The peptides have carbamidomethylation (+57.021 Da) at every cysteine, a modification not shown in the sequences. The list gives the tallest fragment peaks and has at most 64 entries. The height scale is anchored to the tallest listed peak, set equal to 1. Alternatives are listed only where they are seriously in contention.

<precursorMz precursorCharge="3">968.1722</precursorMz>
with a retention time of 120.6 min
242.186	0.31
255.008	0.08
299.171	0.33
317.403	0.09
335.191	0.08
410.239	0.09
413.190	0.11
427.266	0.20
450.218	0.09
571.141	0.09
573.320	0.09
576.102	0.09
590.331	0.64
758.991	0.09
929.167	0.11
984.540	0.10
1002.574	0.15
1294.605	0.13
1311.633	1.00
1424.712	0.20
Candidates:
1) ANLKYPSLVSYNKLPWEVVNHDSTK 90%
Modified residues: none
Calculated mass: 2901.5025 Da
Precursor error: -2.7 ppm
Matched intensity: 76%
Backbone bonds with an ion: 7 of 24
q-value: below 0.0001
Order not shown by the fragments: A1-L3, P6-K13, P15-H21, S23-K25
What each peak is:
mz,ion
242.186,int(LK)
299.171,b3
335.191,y3
410.239,b4-NH3
427.266,b4
450.218,y4
590.331,b5
1294.605,y11-NH3
1311.633,y11
1424.712,y12

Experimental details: Species in the dataset: Leishmania tarentolae and Trypanosoma cruzi cruzi. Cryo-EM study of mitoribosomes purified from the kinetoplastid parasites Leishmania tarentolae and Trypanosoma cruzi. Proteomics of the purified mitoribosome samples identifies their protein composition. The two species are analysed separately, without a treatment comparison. The protease used was trypsin. The mass spectrometer was Q Exactive.